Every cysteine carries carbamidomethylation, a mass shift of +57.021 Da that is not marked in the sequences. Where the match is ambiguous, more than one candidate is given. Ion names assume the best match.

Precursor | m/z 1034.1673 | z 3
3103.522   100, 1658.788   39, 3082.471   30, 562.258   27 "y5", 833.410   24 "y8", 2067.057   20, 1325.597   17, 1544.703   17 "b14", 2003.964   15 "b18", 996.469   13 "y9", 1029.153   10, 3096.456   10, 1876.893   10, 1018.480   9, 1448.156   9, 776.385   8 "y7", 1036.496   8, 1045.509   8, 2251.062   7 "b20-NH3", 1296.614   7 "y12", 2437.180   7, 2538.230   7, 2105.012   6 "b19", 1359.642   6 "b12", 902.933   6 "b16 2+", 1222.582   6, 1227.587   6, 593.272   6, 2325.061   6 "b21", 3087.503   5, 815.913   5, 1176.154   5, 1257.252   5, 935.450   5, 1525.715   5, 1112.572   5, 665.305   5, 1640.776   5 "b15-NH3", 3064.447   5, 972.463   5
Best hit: NNTLHLDYVM(+15.99)AAANLFAQTYGLTGSQDR (confidence 0.90)
Mods: oxidation on M10; Calculated monoisotopic mass: 3099.4720 Da; Precursor error: +2.6 ppm; Intensity explained: 30%; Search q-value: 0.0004; Protein's organism: Mus musculus; Measured neutral mass: 3099.480 Da; Cleavage: one end was not made by the enzyme; Stretches of unproven order: N1-A12, A13-N14, L15-F16, A17-Q18, L22-T23, G24-R28

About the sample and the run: The specimen is from Mus musculus. Sample conditions: treatment: proximity-dependent biotinylation of Lima1 interactors; extract: anti-biotin antibody enrichment of biotinylated peptides. Digestion was done with trypsin. The experiment used timsTOF Pro as its mass spectrometer. Processing: isotope clusters collapsed and converted to charge 1; other peaks left as measured.